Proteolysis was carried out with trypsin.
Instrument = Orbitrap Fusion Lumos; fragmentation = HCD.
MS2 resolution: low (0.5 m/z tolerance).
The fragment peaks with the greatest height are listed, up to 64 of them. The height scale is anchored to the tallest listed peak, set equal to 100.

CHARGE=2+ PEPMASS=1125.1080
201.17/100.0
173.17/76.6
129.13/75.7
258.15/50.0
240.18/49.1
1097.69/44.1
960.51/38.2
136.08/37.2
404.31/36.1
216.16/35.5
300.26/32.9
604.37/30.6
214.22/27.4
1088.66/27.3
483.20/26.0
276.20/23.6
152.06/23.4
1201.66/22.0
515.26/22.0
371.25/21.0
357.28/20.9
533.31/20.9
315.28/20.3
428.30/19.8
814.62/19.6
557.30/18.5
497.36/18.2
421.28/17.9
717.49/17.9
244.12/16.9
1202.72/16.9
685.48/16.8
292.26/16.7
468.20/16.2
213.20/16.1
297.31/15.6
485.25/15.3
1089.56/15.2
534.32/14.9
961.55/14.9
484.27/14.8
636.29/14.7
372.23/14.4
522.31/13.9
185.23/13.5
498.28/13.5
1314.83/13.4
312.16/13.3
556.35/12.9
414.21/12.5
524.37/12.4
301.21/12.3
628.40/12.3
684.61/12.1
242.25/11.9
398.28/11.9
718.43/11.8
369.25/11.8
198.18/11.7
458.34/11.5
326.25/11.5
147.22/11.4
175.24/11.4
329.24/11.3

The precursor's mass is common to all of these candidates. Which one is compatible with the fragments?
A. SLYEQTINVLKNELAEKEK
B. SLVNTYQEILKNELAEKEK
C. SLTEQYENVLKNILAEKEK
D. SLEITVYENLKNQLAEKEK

Answer: B, SLVNTYQEILKNELAEKEK. In terms of matched b and y ions, the counts are 11 for A, 14 for B, 7 for C and 9 for D.

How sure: secure
Annotation: 129.13 y1-H2O | 136.08 immonium Y | 147.22 y1 | 173.17 a2 | 201.17 b2 | 258.15 y2-H2O | 276.20 y2 | 300.26 b3 | 404.31 y3 | 414.21 b4 | 497.36 b5-H2O | 515.26 b5 | 533.31 y4 | 604.37 y5 | 717.49 y6 | 960.51 y8 | 961.55 y8 isotope | 1088.66 y9 | 1089.56 y9 isotope | 1201.66 y10 | 1202.72 y10 isotope | 1314.83 y11